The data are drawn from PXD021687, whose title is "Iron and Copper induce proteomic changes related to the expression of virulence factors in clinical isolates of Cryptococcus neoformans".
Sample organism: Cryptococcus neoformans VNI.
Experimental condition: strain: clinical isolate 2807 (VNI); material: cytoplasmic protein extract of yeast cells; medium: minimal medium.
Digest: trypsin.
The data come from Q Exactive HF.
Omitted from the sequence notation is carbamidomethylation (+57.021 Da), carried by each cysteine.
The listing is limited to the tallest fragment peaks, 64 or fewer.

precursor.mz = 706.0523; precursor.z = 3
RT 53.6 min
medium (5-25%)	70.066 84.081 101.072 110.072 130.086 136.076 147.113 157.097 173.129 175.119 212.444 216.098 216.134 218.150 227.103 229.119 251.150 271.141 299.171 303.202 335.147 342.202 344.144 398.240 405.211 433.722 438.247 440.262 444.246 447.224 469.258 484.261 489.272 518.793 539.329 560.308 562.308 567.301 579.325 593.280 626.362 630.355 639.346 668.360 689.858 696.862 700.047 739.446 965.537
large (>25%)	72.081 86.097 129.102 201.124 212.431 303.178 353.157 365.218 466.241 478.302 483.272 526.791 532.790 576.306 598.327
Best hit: ISKDIDHGVVSPELSVHGVK - almost certain, 99%
Modifications: none | Monoisotopic mass: 2115.1324 Da | Precursor error: +1.3 ppm | Explained intensity: 58% | Bonds covered: 13 of 19 | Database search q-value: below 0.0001 | Taxon: Cryptococcus neoformans | Measured neutral mass: 2115.135 Da | Residues whose order the peaks leave open: K3-D4, I5-H7, P12-E13, G18-V19
Fragment annotation:
86.097	imm. L/I
72.081	imm. V
483.272	y9^2
532.790	b10^2
576.306	b11^2
129.102	y1-18
526.791	y10^2
201.124	b2
433.722	b8^2
173.129	a2
147.113	y1
567.301	b11-18^2
626.362	y6
700.047	p-18^3
110.072	imm. H
303.202	y3
344.144	int DID
440.262	y4
227.103	int PE
216.134	int SK
639.346	y18^3
70.066	imm. P
405.211	b7^2
739.446	y7
668.360	y19^3
229.119	int DI
157.097	int GV
130.086	y1-17
84.081	imm. K-17
444.246	b4
965.537	y9
539.329	y5